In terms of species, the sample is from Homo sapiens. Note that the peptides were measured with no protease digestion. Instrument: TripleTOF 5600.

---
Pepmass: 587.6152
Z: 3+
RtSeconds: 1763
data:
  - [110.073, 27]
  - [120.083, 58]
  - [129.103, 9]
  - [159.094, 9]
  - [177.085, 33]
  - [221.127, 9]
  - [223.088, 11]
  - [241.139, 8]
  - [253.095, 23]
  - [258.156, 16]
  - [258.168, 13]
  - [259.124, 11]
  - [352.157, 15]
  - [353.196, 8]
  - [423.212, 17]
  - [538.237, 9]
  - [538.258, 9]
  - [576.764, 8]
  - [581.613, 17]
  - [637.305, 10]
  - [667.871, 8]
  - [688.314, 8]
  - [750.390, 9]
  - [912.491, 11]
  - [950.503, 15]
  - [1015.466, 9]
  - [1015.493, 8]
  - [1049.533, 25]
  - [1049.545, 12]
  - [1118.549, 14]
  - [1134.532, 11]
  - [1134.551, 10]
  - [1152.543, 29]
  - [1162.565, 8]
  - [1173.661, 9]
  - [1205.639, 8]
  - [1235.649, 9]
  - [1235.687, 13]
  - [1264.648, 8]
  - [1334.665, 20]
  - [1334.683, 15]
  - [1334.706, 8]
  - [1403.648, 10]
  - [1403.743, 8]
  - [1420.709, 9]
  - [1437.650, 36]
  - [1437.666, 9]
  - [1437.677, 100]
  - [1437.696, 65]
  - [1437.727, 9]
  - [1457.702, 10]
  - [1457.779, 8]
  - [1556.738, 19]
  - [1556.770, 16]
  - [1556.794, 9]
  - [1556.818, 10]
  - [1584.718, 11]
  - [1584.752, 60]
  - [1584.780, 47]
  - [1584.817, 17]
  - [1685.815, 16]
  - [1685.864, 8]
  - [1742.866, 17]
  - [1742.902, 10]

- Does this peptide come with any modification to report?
  The answer is no.

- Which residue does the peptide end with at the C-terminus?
  Glycine [G].

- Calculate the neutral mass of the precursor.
  That works out to 1759.824 Da: (m/z − 1.00728) × 3.

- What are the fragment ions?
  Imm-H at 110.073, Imm-F at 120.083, Imm-W at 159.094, y2 at 177.085, a2 at 258.156, int(VHD) at 352.157, b3 at 423.212, b4 at 538.237, parent-H2O(3+) at 581.613, b5 at 637.305, b6 at 750.390, b11 at 1334.683, b12 at 1437.677, y14-H2O at 1556.738, b13 at 1584.752, b14 at 1685.815

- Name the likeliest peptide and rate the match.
  - WVHDVLGRNWACFTG - very high, 99%